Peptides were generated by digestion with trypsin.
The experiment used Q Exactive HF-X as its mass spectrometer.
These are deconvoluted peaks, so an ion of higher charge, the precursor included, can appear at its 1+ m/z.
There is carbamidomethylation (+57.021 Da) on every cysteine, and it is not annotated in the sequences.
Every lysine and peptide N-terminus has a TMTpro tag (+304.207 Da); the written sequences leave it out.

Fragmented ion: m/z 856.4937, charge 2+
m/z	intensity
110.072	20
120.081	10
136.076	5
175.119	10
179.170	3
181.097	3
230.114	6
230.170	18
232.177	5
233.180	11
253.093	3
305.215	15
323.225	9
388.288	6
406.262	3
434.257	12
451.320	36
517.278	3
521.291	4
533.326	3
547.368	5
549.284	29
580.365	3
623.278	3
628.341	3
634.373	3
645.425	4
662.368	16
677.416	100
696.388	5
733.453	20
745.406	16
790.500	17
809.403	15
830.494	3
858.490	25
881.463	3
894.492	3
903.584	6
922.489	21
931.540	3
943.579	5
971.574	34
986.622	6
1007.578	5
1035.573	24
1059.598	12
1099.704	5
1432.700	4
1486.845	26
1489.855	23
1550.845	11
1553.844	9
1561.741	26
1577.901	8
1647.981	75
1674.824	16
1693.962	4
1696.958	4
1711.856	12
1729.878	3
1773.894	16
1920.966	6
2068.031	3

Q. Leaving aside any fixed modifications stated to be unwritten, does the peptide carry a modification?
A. Yes, it bears oxidation on M4.

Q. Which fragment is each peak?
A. 451.320 is y1; 580.365 is y2; 677.416 is y3; 790.500 is y4; 903.584 is y5; 434.257 is b1; 549.284 is b2; 662.368 is b3; 809.403 is b4; 922.489 is b5; 1035.573 is b6; 986.622 is y6-CH4SO; 1099.704 is y7-CH4SO; 745.406 is b4-CH4SO; 858.490 is b5-CH4SO; 971.574 is b6-CH4SO; 406.262 is a1; 521.291 is a2; 634.373 is a3; 894.492 is a5; 1007.578 is a6; 305.215 is cleaved tag

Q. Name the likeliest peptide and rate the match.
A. EDLM(ox)LLPEK, 0.99

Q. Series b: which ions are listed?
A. b1, b2, b3, b4, b5 and b6.

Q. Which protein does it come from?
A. Ubiquitin thioesterase otulin isoform X1 (OTULIN, A0A9F2NP09), residues 278 to 286.

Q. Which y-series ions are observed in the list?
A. y1, y2, y3, y4 and y5.

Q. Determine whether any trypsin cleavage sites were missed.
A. No, none.